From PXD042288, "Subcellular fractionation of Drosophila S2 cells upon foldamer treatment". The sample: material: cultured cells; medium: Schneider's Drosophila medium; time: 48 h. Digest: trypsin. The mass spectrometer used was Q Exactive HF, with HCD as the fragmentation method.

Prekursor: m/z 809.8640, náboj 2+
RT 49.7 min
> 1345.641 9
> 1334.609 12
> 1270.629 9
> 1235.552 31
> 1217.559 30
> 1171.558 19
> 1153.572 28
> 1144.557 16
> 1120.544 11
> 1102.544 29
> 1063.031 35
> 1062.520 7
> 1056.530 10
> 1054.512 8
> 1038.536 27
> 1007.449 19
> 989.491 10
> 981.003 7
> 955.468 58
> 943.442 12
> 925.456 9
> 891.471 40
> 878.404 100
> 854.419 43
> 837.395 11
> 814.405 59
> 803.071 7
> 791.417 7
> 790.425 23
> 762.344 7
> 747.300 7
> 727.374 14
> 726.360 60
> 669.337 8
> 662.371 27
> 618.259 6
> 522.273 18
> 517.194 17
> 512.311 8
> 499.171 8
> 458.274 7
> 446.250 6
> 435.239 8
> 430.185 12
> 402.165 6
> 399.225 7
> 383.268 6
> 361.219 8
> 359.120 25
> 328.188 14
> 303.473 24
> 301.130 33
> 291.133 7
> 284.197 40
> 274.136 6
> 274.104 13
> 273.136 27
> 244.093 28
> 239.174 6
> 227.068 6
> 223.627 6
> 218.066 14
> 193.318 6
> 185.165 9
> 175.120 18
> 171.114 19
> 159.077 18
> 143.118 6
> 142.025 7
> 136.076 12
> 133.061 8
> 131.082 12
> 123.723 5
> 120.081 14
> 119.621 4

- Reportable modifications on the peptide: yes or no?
  Yes (oxidation on M12).

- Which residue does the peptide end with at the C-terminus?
  That is arginine (R).

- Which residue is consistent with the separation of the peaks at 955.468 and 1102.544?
  Observed difference: 147.076. Matching residue: phenylalanine (F). Residue mass: 147.068.

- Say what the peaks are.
  175.120 (y1); 435.239 (y3); 522.273 (y4); 669.337 (y5); 726.360 (y6); 854.419 (y7); 955.468 (y8); 1102.544 (y9); 1217.559 (y10); 1345.641 (y11); 159.077 (b2); 274.104 (b3); 402.165 (b4); 517.194 (b5); 458.274 (y4-CH4SO); 790.425 (y7-CH4SO); 837.395 (y7-NH3); 891.471 (y8-CH4SO); 1038.536 (y9-CH4SO); 1153.572 (y10-CH4SO); 499.171 (b5-H2O); 747.300 (b7-H2O); 131.082 (a2); 359.120 (int DQD); 120.081 (F immonium)

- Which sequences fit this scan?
  * SADQDFTQGFSM(ox)LR, 0.99
Probably mixed in: AVLVDLEPGTM(ox)DSVR, 2+, precursor 809.41. Ions: 171.114 (b2); 284.197 (b3); 361.219 (y3); 383.268 (b4); 878.404 (y8); 1007.449 (y9)